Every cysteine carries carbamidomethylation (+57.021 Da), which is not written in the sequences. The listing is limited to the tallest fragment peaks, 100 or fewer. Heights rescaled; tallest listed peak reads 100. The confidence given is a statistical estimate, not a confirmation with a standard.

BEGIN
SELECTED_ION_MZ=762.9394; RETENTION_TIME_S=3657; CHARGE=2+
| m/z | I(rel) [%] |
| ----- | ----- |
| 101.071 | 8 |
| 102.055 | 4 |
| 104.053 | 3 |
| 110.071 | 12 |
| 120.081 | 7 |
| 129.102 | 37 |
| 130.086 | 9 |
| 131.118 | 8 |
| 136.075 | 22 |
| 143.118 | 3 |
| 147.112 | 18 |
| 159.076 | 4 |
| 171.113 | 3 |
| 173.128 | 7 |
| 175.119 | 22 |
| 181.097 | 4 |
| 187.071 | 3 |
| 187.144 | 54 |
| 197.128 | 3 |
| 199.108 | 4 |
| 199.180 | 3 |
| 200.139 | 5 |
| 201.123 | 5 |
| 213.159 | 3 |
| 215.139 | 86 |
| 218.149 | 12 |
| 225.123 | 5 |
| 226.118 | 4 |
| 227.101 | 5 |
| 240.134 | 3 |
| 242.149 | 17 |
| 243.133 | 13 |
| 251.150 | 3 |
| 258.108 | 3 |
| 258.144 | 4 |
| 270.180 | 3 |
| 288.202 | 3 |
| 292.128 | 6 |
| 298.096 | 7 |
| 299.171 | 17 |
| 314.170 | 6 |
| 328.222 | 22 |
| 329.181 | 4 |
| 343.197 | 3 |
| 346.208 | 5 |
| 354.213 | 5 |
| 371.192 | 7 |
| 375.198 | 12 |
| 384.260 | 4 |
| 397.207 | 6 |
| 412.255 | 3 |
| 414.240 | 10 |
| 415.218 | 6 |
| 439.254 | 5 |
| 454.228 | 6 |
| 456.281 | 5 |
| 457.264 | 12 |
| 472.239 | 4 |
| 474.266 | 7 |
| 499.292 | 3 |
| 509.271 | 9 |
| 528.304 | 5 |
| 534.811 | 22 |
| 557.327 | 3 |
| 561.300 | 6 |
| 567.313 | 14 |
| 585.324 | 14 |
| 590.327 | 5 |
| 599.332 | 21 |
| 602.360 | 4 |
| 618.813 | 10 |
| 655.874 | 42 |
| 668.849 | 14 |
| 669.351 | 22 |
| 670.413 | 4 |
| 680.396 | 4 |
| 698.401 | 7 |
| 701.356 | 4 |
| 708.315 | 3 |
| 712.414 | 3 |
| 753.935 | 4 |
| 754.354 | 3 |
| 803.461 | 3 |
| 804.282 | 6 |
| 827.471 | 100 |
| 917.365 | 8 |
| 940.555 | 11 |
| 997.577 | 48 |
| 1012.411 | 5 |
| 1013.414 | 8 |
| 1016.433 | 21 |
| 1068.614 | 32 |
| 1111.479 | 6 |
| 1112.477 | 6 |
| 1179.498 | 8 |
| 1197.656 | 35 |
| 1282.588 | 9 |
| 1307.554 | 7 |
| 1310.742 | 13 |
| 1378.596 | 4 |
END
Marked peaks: 101.071 [imm Q] | 102.055 [imm E] | 143.118 [int GL-CO] | 171.113 [int GL] | 175.119 [y1] | 187.144 [a2] | 197.128 [b2-H2O] | 215.139 [b2] | 225.123 [int IE-H2O] | 226.118 [int PQ] | 242.149 [int AGL] | 243.133 [int IE] | 258.108 [int EAG] | 314.170 [int IEA] | 328.222 [b3] | 354.213 [int PQK] | 371.192 [int IEAG] | 375.198 [y3] | 414.240 [y7(2+)] | 439.254 [b4-H2O] | 457.264 [b4] | 474.266 [y4] | 499.292 [y9(2+)] | 528.304 [b5] | 534.811 [y10(2+)] | 557.327 [a6] | 567.313 [b6-H2O] | 585.324 [b6] | 590.327 [y11-H2O(2+)] | 599.332 [y11(2+)] | 602.360 [y5] | 655.874 [y12(2+)] | 670.413 [a7] | 680.396 [b7-H2O] | 698.401 [b7] | 712.414 [y13(2+)] | 753.935 [precursor-H2O(2+)] | 827.471 [y7] | 940.555 [y8] | 997.577 [y9] | 1068.614 [y10] | 1197.656 [y11] | 1310.742 [y12]
Top candidate: TLIEAGLPQKVAER
Confidence: 99%
Elemental formula: C67H117N19O21; Calculated monoisotopic mass: 1523.8671 Da; Precursor mass error: -1.9 ppm; Bond coverage: 11 of 13; Source protein: Heterogeneous nuclear ribonucleoprotein R (HNRNPR, O43390); Residues: 32-45; Order not shown by the fragments: P8-Q9, A12-E13

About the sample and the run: The biological source of the sample is Homo sapiens. Protein digestion was performed with trypsin. MS2 fragmentation method: HCD.